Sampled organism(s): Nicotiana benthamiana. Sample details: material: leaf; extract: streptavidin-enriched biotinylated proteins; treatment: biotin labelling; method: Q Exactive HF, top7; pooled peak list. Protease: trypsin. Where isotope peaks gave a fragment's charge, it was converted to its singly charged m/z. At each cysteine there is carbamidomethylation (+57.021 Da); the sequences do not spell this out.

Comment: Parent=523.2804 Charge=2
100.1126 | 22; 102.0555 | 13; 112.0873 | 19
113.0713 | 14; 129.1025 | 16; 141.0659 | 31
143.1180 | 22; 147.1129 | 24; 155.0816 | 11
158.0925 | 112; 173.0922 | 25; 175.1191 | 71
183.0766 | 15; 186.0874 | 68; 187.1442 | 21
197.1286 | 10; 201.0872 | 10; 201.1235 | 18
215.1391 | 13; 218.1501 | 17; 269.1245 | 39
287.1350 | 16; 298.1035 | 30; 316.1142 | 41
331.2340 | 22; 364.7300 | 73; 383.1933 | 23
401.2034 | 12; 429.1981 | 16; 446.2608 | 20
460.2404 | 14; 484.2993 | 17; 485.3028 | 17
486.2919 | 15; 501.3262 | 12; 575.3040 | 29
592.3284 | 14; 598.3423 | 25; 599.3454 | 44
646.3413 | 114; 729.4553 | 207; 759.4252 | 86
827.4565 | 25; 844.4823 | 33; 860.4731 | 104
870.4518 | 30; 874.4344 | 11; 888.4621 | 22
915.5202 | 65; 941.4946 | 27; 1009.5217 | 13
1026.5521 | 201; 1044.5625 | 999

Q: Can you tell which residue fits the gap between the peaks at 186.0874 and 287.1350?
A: They sit 101.0476 apart, and that matches threonine (T) (residue mass 101.0477).

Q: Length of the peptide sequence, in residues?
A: 10 residues long.

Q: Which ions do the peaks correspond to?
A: 147.1129: y1 | 218.1501: y2 | 331.2340: y3 | 446.2608: y4 | 575.3040: y5 | 646.3413: y6 | 759.4252: y7 | 860.4731: y8 | 186.0874: b2 | 287.1350: b3 | 129.1025: y1-H2O | 201.1235: y2-NH3 | 269.1245: b3-H2O | 383.1933: b4-NH3 | 158.0925: a2 | 298.1035: int. AED-H2O | 316.1142: int. AED | 429.1981: int. LAED | 102.0555: immonium E

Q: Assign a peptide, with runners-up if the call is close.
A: NATLAEDLAK
How sure: 99%
Lower-ranked matches: n/a

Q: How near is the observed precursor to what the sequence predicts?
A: Against the calculated m/z of 523.2798, the error is +1.1 ppm.

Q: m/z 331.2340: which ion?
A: Ion y3 is the peak at m/z 331.2340: the last 3 residues (LAK), charge 1+.

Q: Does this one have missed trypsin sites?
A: No missed sites.